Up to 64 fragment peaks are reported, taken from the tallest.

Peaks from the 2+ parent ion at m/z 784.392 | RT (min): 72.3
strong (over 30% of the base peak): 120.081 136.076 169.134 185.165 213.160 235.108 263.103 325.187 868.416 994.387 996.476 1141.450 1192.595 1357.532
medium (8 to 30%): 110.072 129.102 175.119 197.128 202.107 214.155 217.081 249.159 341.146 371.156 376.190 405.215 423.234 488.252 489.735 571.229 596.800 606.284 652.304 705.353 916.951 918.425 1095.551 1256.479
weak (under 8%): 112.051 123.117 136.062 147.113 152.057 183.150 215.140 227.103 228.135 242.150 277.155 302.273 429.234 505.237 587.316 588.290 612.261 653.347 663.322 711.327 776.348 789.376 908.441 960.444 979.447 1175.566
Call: DFIPVQYVTESNR
Probability correct: 99%
Competing matches: -
Modifications: none | Formula: C70H106N18O23 | Share of listed intensity explained: 57% | Bond coverage: 10 of 12 | Neutral mass: 1566.769 Da
Assigned peaks:
120.081,Imm-F
136.076,Imm-Y
169.134,internal PV-28
175.119,y1
197.128,internal PV
217.081,internal ES
228.135,internal VQ
235.108,a2
263.103,b2
325.187,internal PVQ
376.190,b3
488.252,internal PVQY
489.735,y8-18^2
505.237,y4
587.316,internal PVQYV
588.290,y10-17^2
596.800,y10^2
606.284,y5
653.347,y11^2
705.353,y6
868.416,y7
979.447,y8-17
996.476,y8
1095.551,y9
1175.566,b10-17
1192.595,b10

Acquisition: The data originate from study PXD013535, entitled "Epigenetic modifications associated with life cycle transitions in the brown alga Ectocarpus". The sample material stems from Ectocarpus siliculosus. The sample: strain: Ec32; material: histones from isolated nuclei; extract: acid-extracted histones, SDS-PAGE gel band, protease digest. The protease used was trypsin. Spectra were recorded on Q Exactive HF-X using HCD fragmentation.